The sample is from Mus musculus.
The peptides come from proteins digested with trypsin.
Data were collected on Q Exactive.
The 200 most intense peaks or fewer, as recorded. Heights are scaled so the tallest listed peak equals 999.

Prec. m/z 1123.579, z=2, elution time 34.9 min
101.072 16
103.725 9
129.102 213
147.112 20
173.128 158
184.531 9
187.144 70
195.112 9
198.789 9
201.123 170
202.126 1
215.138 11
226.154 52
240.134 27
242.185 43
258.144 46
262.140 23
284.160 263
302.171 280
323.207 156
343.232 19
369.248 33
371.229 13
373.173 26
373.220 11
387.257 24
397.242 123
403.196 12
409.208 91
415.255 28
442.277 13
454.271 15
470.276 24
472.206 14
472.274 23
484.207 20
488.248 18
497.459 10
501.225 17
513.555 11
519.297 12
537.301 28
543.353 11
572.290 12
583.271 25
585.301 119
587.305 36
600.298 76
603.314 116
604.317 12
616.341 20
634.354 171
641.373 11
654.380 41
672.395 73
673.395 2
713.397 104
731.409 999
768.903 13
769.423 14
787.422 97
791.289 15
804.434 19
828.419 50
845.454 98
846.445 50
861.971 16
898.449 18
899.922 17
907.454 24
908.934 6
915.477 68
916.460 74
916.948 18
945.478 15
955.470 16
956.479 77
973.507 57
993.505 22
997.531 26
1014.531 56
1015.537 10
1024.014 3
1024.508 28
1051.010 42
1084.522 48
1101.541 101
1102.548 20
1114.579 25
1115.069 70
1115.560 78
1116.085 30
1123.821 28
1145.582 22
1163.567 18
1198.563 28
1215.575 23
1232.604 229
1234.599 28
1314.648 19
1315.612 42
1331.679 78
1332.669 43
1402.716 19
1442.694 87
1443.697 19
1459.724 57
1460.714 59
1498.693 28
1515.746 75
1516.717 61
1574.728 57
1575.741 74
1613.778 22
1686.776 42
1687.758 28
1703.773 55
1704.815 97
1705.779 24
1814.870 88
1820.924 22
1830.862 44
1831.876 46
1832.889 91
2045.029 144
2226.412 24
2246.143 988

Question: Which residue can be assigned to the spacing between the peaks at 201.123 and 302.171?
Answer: Spacing 101.048 -> threonine (T), residue mass 101.048.

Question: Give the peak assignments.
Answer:
y1 +K	147.112
y2 +D	262.140
y3 +F	409.208
y4 +K	537.301
y5 +P	634.354
y6 +P	731.409
y7 +N	845.454
y8 +Q	973.507
y10 +MQ	1232.604
y11 +V	1331.679
y12 +Q	1459.724
y15++ +KED	916.460
b2 +TV	201.123
b3 +T	302.171
b4 +I	415.255
b5 +K	543.353
b6 +E	672.395
b7 +D	787.422
b8 +Q	915.477
b9 +V	1014.531
b10 +M	1145.582
b13 +QQN	1515.746
y1-H2O	129.102
y4-H2O	519.297
y5-H2O	616.341
y6-H2O	713.397
y7-NH3	828.419
y8-NH3	956.479
y10-NH3	1215.575
y11-NH3	1314.648
y12-NH3	1442.694
y14-NH3	1686.776
y15-NH3	1814.870
y15-H2O++	907.454
b3-H2O	284.160
b4-H2O	397.242
b6-H2O	654.380
b8-NH3	898.449
b9-NH3	997.531
b16-NH3	1820.924
a2	173.128
a4	387.257
precursor-H2O++	1114.579
precursor-NH3++	1115.069
precursor	2246.143
internal TI-CO	187.144
internal PP	195.112
internal TI	215.138
internal PK	226.154
internal KE-H2O	240.134
internal IK	242.185
internal KE	258.144
internal PPK	323.207
internal TIK	343.232
internal IKE	371.229
internal KED	373.173
internal PKF	373.220
internal PPKF	470.276
internal EDQV	472.206
internal TIKE	472.274
internal PKFD	488.248
internal PPKFD	585.301
Q immonium	101.072
b2 isotope	202.126
b6 isotope	673.395
b9 isotope	1015.537
y12-NH3 isotope	1443.697

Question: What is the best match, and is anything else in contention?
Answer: TVTIKEDQVMQQNPPKFDK (firm)

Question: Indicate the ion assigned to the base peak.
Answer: m/z 731.409, ion y6, the last 6 residues (PPKFDK), charge 1+.

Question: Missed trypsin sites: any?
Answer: 2 found, after K5 and K16.